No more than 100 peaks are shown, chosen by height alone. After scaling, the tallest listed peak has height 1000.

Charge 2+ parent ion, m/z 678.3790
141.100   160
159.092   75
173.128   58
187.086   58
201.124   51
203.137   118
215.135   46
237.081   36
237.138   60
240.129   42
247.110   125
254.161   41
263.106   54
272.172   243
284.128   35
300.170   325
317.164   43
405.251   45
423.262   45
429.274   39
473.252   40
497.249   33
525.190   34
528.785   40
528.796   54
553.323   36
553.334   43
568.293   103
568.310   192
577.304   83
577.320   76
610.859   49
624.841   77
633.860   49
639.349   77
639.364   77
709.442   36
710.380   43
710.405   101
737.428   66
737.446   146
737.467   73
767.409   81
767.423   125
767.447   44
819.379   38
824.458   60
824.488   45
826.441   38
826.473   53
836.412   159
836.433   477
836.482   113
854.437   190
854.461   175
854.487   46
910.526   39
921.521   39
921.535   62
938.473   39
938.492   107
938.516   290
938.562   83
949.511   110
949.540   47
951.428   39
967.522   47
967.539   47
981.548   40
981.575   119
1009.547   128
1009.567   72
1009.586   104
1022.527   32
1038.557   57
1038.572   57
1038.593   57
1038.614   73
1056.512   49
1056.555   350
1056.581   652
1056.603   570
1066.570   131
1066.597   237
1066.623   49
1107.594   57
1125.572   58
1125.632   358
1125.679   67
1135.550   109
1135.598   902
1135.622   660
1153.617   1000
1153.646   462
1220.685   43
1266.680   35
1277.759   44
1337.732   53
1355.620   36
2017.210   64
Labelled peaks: 203.14 -> y2 +IA | 1056.58 -> y11 | 528.80 -> y11^2 | 300.17 -> b2 +LW | 553.32 -> b4 +PR | 737.45 -> b6 +IA | 824.49 -> b7 +S | 938.52 -> b8 +N | 1009.57 -> b9 +A | 1066.57 -> b10 +G | 1153.62 -> b11 +S | 577.30 -> b11^2 | 1266.68 -> b12 +I | 633.86 -> b12^2 | 1038.57 -> y11-H2O | 921.52 -> b8-NH3 | 1135.60 -> b11-H2O | 568.31 -> b11-H2O^2 | 624.84 -> b12-H2O^2 | 272.17 -> a2 | 709.44 -> a6 | 910.53 -> a8 | 981.58 -> a9 | 1038.59 -> a10 | 639.36 -> int(PRIASN) | 159.09 -> imm W
Peptide call: LWPRIASNAGSIA
Reliability: 0.99
Modified residues: none; Calculated mass: 1354.7357 Da; Precursor error: +5.7 ppm; Explained intensity: 39%; Backbone bonds with an ion: 9 of 12; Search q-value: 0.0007; From protein: Large ribosomal subunit protein uL14 (RPL23, P62829); Residues: 128-140; Protein's organism: Homo sapiens; Order taken from the database: L1-W2, P3-R4, I5-A6

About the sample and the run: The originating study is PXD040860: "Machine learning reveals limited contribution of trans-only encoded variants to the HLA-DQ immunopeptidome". In terms of species, the sample is from Homo sapiens. Sample details: run type: fraction series; strain: IHW09013; material: HLA-homozygous B lymphoblastoid cells; medium: RPMI with 15% fetal bovine serum and sodium pyruvate; extract: HLA-DQ-bound peptides (SPVL3 antibody affinity eluate); fraction: RP-HPLC fraction 27. The workflow contained no protease digestion step. The spectra were recorded on TripleTOF 5600.